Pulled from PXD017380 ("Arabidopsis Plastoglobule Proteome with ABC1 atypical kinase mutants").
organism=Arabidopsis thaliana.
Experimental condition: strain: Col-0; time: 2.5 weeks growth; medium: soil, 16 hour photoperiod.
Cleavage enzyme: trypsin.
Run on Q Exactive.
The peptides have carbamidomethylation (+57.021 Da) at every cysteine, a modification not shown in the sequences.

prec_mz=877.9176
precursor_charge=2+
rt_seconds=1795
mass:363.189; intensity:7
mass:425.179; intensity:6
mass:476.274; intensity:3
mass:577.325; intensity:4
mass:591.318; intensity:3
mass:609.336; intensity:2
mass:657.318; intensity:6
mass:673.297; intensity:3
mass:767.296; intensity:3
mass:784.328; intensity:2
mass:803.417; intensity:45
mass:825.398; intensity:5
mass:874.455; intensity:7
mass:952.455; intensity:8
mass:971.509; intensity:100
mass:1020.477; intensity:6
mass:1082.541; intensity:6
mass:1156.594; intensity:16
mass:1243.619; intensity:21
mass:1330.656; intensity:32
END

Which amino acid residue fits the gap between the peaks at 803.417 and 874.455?
The spacing comes out at 71.038. That corresponds to alanine (A), residue mass 71.037.

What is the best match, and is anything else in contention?
FNYSSGQPAPETITDK
Match confidence: very high, 99%
Close rivals: none

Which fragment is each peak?
971.509 is y9 | 803.417 is y7 | 1330.656 is y13 | 1243.619 is y12 | 1156.594 is y11 | 363.189 is y3 | 874.455 is y8 | 1082.541 is y10-NH3 | 425.179 is b3 | 657.318 is y13-NH3++ | 577.325 is y5 | 476.274 is y4 | 767.296 is b7-NH3 | 784.328 is b7

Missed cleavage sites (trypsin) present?
There are none.

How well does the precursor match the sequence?
A theoretical m/z of 877.9152 puts the error at +2.7 ppm.